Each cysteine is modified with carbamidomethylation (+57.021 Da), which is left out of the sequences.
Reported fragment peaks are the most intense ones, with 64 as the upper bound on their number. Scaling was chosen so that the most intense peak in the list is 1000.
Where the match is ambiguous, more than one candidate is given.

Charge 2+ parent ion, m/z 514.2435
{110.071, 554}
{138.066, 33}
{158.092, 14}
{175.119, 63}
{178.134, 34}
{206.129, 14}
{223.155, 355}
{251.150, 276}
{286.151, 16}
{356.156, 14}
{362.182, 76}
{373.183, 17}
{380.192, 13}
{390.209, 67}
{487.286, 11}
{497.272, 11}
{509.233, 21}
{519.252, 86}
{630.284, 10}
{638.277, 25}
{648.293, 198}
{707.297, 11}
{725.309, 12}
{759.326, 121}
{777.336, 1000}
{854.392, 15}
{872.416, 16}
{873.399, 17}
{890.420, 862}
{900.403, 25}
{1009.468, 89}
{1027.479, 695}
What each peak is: 110.071 = imm H; 158.092 = y1-NH3+; 175.119 = y1+; 223.155 = a2+; 251.150 = b2+; 286.151 = y2-NH3+; 362.182 = b3-H2O+; 373.183 = y3-NH3+; 380.192 = b3+; 390.209 = y3+; 509.233 = b4+; 519.252 = y4+; 630.284 = y5-H2O+; 638.277 = b5+; 648.293 = y5+; 707.297 = b6-H2O+; 725.309 = b6+; 759.326 = y6-H2O+; 777.336 = y6+; 872.416 = y7-H2O+; 873.399 = y7-NH3+; 890.420 = y7+; 1027.479 = p+
Top hit: HLEEESQR (prob. 0.99)
Modified residues: none
Monoisotopic mass: 1026.4730 Da
Explained intensity: 95%
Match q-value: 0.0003
Neutral mass: 1026.472 Da

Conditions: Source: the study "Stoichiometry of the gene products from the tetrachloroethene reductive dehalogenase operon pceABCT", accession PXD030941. The proteins had been digested by trypsin. Spectra from Orbitrap Exploris 480.